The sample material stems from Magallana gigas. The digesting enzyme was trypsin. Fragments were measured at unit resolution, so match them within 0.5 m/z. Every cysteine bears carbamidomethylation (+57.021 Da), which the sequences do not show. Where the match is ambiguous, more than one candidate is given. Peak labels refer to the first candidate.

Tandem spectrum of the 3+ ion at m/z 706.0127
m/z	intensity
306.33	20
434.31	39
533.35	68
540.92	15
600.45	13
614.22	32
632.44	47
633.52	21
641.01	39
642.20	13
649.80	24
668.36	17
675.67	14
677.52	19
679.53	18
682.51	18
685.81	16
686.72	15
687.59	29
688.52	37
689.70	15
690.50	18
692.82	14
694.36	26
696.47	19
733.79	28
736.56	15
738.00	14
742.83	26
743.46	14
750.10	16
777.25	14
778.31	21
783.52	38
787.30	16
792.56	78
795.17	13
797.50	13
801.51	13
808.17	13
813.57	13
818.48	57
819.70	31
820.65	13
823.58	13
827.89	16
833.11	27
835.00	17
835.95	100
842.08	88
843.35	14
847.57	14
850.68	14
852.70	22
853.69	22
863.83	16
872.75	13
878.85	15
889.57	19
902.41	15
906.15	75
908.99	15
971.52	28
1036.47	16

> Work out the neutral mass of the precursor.
2115.016 Da [(m/z − 1.00728) × 3].

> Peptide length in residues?
Number of residues: 18.

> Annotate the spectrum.
y_2 306.33, y_3 434.31, y_4 533.35, b_10++ 540.92, b_11++ 614.22, y_5 632.44, y_5 13C 633.52, b_12-H2O++ 641.01, b_12++ 649.80, y_11++ 682.51, b_13++ 742.83, b_14-H2O++ 783.52, b_14++ 792.56, y_6-NH3 801.51, y_6 818.48, b_15-H2O++ 833.11, b_15++ 842.08, y_7 889.57, b_16++ 906.15, b_17++ 971.52, y_8 1036.47

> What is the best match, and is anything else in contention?
DHDLGQSVDIFAWVVQMR
Probability correct: 0.99